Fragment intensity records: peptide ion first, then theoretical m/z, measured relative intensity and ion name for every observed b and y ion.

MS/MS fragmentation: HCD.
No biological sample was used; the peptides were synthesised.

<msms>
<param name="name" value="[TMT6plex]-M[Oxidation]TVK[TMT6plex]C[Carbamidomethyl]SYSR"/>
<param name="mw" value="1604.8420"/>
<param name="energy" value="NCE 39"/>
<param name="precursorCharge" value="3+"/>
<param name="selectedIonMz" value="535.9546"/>
<mz_array>175.119 262.151 377.206 425.214 467.793 478.253 512.246 547.809 564.805 577.322 591.325 615.329 672.856 716.372</mz_array>
<intensity_array>4099 300 200 300 600 400 400 400 9999 300 600 2500 400 400</intensity_array>
<ann>"y1" "y2" "b1" "y3" "b4++" "b2" "y4" "b5++" "y7++" "b3" "b6++" "y8++" "b7++" "b8++"</ann>
</msms>

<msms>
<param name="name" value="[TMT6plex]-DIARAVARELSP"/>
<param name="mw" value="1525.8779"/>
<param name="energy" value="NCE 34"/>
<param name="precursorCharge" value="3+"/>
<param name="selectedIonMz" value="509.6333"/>
<mz_array>116.071 203.103 343.213 345.197 378.732 428.266 458.281 463.785 529.318 541.835 591.851 672.367 771.436 842.473</mz_array>
<intensity_array>9442 3889 6664 5556 555 555 1666 555 1666 555 9999 1666 1666 2221</intensity_array>
<ann>"y1" "y2" "b4++" "b1" "b5++" "b6++" "b2" "b7++" "b3" "b8++" "y11++" "y6" "y7" "y8"</ann>
</msms>

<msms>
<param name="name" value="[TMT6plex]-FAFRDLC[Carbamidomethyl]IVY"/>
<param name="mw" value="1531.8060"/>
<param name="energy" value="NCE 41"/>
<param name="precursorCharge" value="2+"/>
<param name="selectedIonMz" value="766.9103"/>
<mz_array>182.081 281.150 377.239 433.740 448.276 490.282 570.297 595.344 626.839 676.373 866.472 979.556 1085.545 1139.587 1156.582</mz_array>
<intensity_array>2452 944 3396 7358 4150 2075 9999 3020 2075 1132 1887 1132 1132 2641 2829</intensity_array>
<ann>"y1" "y2" "b1" "b5++" "b2" "b6++" "b7++" "b3" "b8++" "b9++" "b5" "b6" "y8" "b7" "y9"</ann>
</msms>

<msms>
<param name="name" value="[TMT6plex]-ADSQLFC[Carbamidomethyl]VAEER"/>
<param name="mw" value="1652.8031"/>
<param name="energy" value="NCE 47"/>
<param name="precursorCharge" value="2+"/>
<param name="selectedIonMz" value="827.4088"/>
<mz_array>175.119 301.207 304.162 416.234 433.204 503.266 504.241 631.325 744.409 763.340 891.477 910.409 1023.493 1051.508 1238.583</mz_array>
<intensity_array>7997 2800 5400 7201 500 3200 900 9999 5200 600 1500 500 700 300 600</intensity_array>
<ann>"y1" "b1" "y2" "b2" "y3" "b3" "y4" "b4" "b5" "y6" "b6" "y7" "y8" "b7" "y10"</ann>
</msms>

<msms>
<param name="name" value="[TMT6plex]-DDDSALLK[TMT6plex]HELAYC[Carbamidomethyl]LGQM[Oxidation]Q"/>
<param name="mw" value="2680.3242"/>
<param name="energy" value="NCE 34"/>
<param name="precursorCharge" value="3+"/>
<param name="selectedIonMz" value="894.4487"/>
<mz_array>147.076 294.112 345.197 422.170 460.224 479.192 575.251 592.276 658.877 662.283 727.406 733.320 752.307 791.927 846.404 848.470 883.988 959.488 965.520 1045.535 1102.077 1194.617 1316.746</mz_array>
<intensity_array>3300 8300 1700 500 2400 600 5698 700 7402 1000 4699 1999 300 9999 2700 6899 6699 1300 3899 1500 600 800 500</intensity_array>
<ann>"y1" "y2" "b1" "y3" "b2" "y4" "b3" "y5" "b8++" "b4" "b9++" "b5" "y6" "b10++" "b6" "b11++" "b12++" "b7" "b13++" "b14++" "b15++" "b17++" "b8"</ann>
</msms>

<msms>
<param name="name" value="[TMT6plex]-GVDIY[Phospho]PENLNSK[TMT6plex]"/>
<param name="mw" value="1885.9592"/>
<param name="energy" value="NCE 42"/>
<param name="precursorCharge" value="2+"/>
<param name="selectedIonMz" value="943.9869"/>
<mz_array>287.192 376.276 386.260 463.308 501.287 577.351 614.371 690.435 804.478 857.401 933.520 1030.573 1083.496 1197.539</mz_array>
<intensity_array>2500 1800 1500 1899 9999 1300 2300 600 500 1000 100 1000 100 100</intensity_array>
<ann>"b1" "y1" "b2" "y2" "b3" "y3" "b4" "y4" "y5" "b5" "y6" "y7" "b7" "b8"</ann>
</msms>

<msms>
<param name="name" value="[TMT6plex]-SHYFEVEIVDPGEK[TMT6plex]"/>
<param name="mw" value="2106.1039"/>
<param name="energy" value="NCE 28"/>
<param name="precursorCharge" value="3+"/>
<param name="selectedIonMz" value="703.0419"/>
<mz_array>309.166 330.200 376.276 382.700 387.713 447.221 454.261 496.756 505.318 561.277 562.340 617.324 617.819 659.393 667.353 724.867 764.393 774.419 873.488 893.435 986.572 992.504 1115.615 1121.547 1234.631 1333.699 1448.726</mz_array>
<intensity_array>100 2900 700 300 600 2600 300 1999 400 9999 500 500 2700 7001 400 1500 300 2400 1100 500 300 400 200 800 300 200 500</intensity_array>
<ann>"b3++" "y4++" "y1" "b4++" "y5++" "b5++" "b2" "b6++" "y2" "b7++" "y3" "b3" "b8++" "y4" "b9++" "b10++" "b4" "y5" "y6" "b5" "y7" "b6" "y8" "b7" "b8" "b9" "b10"</ann>
</msms>

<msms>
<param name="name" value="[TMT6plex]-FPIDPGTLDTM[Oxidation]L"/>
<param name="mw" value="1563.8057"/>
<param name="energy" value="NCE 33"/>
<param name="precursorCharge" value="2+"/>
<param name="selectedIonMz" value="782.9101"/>
<mz_array>279.137 377.239 380.185 474.291 495.212 587.375 608.296 702.402 856.477 863.418 957.524 1070.608 1185.635 1286.683</mz_array>
<intensity_array>2600 2300 1100 200 300 1600 200 9999 900 500 1999 1000 1400 500</intensity_array>
<ann>"y2" "b1" "y3" "b2" "y4" "b3" "y5" "b4" "b6" "y8" "b7" "b8" "b9" "b10"</ann>
</msms>

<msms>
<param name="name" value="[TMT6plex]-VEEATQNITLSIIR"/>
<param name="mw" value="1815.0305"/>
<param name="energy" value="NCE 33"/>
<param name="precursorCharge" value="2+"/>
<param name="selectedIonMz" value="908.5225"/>
<mz_array>175.119 288.203 329.239 458.281 488.319 587.324 601.403 658.361 702.451 759.409 815.535 887.467 929.578 1001.510 1057.636 1114.594 1158.684 1215.642 1229.721 1358.764 1415.758 1487.806 1641.926</mz_array>
<intensity_array>8500 1200 9999 8398 1400 8100 1400 5400 1899 3200 1700 3000 2300 4599 2400 3899 4699 1500 5400 5097 1400 8700 1800</intensity_array>
<ann>"y1" "y2" "b1" "b2" "y4" "b3" "y5" "b4" "y6" "b5" "y7" "b6" "y8" "b7" "y9" "b8" "y10" "b9" "y11" "y12" "b11" "y13" "b13"</ann>
</msms>